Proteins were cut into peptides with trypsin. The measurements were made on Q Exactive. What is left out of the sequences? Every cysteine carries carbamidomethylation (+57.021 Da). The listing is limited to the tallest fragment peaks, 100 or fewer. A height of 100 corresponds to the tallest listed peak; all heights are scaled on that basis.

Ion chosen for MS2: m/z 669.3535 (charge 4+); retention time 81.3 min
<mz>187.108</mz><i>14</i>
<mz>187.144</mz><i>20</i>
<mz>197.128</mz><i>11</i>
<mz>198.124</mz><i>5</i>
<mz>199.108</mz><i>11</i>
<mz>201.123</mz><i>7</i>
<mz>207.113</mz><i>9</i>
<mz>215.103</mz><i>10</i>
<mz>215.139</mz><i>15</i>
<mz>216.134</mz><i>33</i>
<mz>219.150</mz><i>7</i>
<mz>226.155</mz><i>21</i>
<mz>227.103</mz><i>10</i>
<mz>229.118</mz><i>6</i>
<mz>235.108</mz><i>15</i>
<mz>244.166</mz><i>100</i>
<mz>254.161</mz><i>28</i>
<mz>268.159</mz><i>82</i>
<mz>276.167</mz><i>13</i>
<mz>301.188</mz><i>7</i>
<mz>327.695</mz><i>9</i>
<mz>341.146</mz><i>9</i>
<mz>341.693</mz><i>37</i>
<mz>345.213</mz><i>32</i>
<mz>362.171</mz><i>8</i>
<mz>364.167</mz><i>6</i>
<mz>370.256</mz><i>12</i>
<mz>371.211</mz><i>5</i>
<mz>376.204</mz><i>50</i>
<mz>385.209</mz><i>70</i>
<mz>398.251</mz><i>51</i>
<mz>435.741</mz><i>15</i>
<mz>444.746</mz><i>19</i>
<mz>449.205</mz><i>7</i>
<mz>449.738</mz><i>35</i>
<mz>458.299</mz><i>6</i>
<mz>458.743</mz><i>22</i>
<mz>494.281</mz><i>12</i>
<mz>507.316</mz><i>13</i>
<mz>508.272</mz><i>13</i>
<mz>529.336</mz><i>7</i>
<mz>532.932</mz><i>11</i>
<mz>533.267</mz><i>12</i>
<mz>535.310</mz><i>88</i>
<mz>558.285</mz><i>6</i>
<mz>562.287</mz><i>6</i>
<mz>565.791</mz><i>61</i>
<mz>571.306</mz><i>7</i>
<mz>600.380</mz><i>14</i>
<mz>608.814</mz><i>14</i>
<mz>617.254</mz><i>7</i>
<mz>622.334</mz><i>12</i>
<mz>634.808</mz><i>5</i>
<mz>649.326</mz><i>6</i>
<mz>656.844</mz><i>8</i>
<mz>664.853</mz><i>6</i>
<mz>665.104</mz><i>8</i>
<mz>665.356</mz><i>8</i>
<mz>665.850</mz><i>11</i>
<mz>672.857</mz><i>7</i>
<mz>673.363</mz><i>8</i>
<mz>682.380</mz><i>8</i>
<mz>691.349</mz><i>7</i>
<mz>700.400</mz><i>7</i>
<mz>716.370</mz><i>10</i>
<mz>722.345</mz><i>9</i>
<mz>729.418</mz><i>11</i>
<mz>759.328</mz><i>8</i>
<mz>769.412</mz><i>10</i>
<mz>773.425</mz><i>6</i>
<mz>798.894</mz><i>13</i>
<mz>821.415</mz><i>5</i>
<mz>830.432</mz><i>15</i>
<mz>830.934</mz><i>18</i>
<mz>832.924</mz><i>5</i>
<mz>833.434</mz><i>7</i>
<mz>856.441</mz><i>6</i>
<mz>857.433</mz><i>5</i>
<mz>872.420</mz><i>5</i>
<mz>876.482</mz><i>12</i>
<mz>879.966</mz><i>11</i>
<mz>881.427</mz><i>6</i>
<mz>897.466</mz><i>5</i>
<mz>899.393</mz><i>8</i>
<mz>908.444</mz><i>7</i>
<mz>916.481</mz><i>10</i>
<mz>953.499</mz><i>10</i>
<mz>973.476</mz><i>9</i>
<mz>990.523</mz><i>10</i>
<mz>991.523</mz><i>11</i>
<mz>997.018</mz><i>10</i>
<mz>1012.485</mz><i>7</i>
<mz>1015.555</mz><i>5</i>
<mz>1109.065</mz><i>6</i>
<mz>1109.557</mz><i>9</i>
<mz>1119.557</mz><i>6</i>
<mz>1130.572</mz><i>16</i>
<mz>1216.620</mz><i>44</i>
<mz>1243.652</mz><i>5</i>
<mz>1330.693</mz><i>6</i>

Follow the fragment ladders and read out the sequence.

The uncharged mass of the precursor at m/z 669.3535 (4+) is 2673.385 Da.

Reading from the C-terminal end, the y series starts at water plus a proton (19.018):
y2 244.166: +225.148 = possibly K + P
y3 345.213: +101.047 = T
y4 458.299: +113.086 = L/I
y5 529.336: +71.037 = A
y7 729.418: +200.082 = possibly A + E
y8 876.482: +147.064 = F
y9 990.523: +114.041 = N
y10 1119.557: +129.034 = E
y11 1216.620: +97.063 = P
Last y ion to MH+: 1457.77 = an open gap

b ions: N-terminus first, starting mass one proton (1.007):
b 398.251: +397.244 = an open gap
b 535.310: +137.059 = H
b 682.380: +147.070 = F
b 769.412: +87.032 = S
b 916.481: +147.069 = F
b 1015.555: +99.074 = V
b 1130.572: +115.017 = D
b 1243.652: +113.080 = L/I
b 1330.693: +87.041 = S

Between the cleavages of b 1330.693 and y 1216.620, by the precursor mass: 128.09 = K

Partial sequence: (397.244 Da)HFSFVDLSKPENF(200.082 Da)ALT(225.148 Da). Mass does not tell L from I, so L stands for either.

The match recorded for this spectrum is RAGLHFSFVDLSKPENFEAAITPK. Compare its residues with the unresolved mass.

397.244: RAGL, 397.244 by calculation
200.082: EA, 200.080 by calculation
225.148: PK, 225.148 by calculation
Calculated mass 2673.391 Da; observed 2673.385 Da.

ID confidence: 99%
Ion assignments:
mz,ion
244.166,y2
345.213,y3
458.299,y4
529.336,y5
729.418,y7
876.482,y8
990.523,y9
1119.557,y10
1216.620,y11
608.814,y11++
672.857,y12++
716.370,y13++
830.432,y15++
879.966,y16++
953.499,y17++
997.018,y18++
398.251,b4
535.310,b5
268.159,b5++
682.380,b6
341.693,b6++
769.412,b7
385.209,b7++
916.481,b8
458.743,b8++
1015.555,b9
508.272,b9++
1130.572,b10
565.791,b10++
1243.652,b11
622.334,b11++
1330.693,b12
665.850,b12++
1109.065,b20++
226.155,y2-H2O
665.356,b6-NH3
376.204,b7-H2O++
449.738,b8-H2O++
656.844,b12-H2O++
370.256,a4
507.316,a5
664.853,precursor-H2O++++
665.104,precursor-NH3++++
187.108,VD-CO internal
187.144,IT-CO internal
197.128,IT-H2O internal
198.124,SK-H2O internal
199.108,TP internal
201.123,LS internal
207.113,FS-CO internal
215.103,VD internal
215.139,IT internal
216.134,SK internal
227.103,PE internal
229.118,DL internal
235.108,FS internal
341.146,PEN internal
362.171,FVD internal
449.205,SFVD internal
617.254,PENFE internal
673.363,y12++ M+1
830.934,y15++ M+1
991.523,y9 M+1
1109.557,b20++ M+1